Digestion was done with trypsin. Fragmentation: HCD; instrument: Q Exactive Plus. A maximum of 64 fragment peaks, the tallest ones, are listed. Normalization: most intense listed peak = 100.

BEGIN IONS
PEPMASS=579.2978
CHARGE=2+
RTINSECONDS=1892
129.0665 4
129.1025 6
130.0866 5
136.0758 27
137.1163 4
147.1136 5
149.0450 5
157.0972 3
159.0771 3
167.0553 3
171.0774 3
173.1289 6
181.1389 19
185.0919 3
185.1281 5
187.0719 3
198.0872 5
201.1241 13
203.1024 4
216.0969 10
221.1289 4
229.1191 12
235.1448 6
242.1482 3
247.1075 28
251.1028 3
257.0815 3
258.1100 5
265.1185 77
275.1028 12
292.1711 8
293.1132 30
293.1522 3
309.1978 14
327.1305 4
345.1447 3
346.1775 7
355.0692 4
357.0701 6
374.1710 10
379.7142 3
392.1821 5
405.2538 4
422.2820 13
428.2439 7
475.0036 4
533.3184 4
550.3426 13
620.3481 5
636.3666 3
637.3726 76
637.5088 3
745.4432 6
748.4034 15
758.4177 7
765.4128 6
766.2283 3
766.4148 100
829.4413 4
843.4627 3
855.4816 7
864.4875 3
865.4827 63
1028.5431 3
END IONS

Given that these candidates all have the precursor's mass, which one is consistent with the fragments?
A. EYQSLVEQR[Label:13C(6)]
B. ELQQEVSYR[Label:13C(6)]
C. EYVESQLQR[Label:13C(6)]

Result: C, EYVESQLQR[Label:13C(6)]. Matched b and y ions: 5 for A, 2 for B and 10 for C.

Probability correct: 0.99
Annotation:
181.1389: y1
309.1978: y2
422.2820: y3
550.3426: y4
637.3726: y5
766.4148: y6
865.4827: y7
1028.5431: y8
293.1132: b2
392.1821: b3
292.1711: y2-NH3
405.2538: y3-NH3
533.3184: y4-NH3
620.3481: y5-NH3
748.4034: y6-H2O
275.1028: b2-H2O
374.1710: b3-H2O
265.1185: a2
198.0872: int. SQ-H2O
201.1241: int. VE-CO
216.0969: int. SQ
229.1191: int. VE
242.1482: int. QL
136.0758: Imm-Y